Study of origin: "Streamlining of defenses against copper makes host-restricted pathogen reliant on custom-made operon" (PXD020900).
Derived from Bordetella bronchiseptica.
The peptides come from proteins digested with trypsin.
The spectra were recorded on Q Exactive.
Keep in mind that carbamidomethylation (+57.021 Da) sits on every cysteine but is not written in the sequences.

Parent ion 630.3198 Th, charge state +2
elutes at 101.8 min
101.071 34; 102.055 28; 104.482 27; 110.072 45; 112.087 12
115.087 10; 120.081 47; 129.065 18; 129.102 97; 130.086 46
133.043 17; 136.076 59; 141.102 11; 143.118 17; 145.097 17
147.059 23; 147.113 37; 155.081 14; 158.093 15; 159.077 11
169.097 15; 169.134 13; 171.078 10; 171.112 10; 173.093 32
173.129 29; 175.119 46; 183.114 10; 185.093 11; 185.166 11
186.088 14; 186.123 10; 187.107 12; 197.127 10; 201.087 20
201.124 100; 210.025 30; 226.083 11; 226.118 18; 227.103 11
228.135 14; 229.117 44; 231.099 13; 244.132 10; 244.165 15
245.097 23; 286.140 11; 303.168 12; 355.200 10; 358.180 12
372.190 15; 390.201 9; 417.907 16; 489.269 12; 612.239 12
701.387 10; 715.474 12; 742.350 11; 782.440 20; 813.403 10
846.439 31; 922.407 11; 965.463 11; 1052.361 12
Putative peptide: DLGQPM(+15.99)IVENK (confidence 0.99)
PTMs: oxidation on M6 | Theoretical neutral mass: 1258.6227 Da | Share of listed intensity explained: 37% | Precursor neutral mass: 1258.625 Da | Residues whose order the peaks leave open: D1-L2, P5-I7, E9-N10
Peak assignments:
  147.113 y1
  390.201 y3
  489.269 y4
  846.439 y7
  229.117 b2
  286.140 b3
  129.102 y1-H2O
  130.086 y1-NH3
  244.132 y2-NH3
  372.190 y3-H2O
  782.440 y7-CH4SO
  201.124 a2
  358.180 internal PM(+15.99)I
  101.071 immonium Q
  102.055 immonium E